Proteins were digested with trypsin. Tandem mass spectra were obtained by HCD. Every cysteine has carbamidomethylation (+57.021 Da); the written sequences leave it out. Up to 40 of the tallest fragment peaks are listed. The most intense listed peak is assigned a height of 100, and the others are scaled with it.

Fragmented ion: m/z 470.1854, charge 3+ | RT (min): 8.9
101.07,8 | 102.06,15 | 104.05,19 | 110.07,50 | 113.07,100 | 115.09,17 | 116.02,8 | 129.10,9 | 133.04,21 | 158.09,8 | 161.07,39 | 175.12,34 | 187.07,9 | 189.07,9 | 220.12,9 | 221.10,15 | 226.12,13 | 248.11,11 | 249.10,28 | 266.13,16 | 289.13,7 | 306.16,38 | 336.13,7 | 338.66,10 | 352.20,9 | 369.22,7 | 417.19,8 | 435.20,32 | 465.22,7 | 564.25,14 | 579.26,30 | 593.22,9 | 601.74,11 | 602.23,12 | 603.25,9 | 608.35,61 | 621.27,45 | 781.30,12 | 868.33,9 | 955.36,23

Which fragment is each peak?
175.12 = y1 +R | 306.16 = y2 +M | 435.20 = y3 +E | 564.25 = y4 +E | 621.27 = y5 +G | 781.30 = y6 +C | 868.33 = y7 +S | 955.36 = y8 +S | 189.07 = b2 +GM | 158.09 = y1-NH3 | 417.19 = y3-H2O | 601.74 = y10-H2O++ | 602.23 = y10-NH3++ | 161.07 = a2 | 289.13 = a3 | 187.07 = int. GE | 266.13 = int. QH | 101.07 = immonium Q | 102.06 = immonium E | 104.05 = immonium M | 110.07 = immonium H | 133.04 = immonium C(cam)

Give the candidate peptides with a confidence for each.
1. GMQHSSCGEEMR - 0.99

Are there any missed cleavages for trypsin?
Missed cleavages: none.

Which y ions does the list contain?
y1, y2, y3, y4, y5, y6, y7 and y8.